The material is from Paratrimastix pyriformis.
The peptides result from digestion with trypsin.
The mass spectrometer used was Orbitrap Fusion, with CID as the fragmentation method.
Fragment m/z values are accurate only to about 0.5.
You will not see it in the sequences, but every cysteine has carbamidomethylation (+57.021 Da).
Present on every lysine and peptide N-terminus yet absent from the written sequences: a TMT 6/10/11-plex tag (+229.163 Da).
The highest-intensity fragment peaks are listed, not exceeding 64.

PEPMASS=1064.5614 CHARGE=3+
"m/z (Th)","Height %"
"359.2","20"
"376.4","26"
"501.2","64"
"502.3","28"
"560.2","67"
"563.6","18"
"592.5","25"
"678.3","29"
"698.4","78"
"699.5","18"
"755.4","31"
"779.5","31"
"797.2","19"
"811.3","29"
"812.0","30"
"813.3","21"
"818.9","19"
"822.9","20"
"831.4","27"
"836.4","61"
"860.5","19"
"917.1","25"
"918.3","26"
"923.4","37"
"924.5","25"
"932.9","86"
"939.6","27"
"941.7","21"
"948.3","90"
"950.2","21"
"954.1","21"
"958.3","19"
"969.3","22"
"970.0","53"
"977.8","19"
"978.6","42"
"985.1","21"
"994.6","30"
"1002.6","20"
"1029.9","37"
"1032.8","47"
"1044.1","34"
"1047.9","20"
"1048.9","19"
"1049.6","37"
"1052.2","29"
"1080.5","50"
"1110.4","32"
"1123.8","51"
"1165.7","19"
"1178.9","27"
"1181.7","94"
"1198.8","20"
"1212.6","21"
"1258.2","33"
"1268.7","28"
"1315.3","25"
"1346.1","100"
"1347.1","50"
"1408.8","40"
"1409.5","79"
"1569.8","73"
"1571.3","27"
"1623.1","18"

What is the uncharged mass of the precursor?
The expression (m/z − 1.00728) × 3 evaluates to 3190.662 Da.

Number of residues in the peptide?
27 residues.

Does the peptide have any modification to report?
Nope.

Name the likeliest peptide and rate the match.
* EIIIPAADISQQISTAGMEASGTGNMK - 99%

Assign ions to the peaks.
698.4 is b4; 836.4 is y6; 970.0 is b17(2+); 1408.8 is b26(2+); 923.4 is y7; 779.5 is y5; 994.6 is y8; 811.3 is b13(2+); 678.3 is y4; 1178.9 is b21(2+); 924.5 is y7 M+1; 359.2 is b1; 1165.7 is b9; 699.5 is b4 M+1

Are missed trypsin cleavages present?
Count: 0.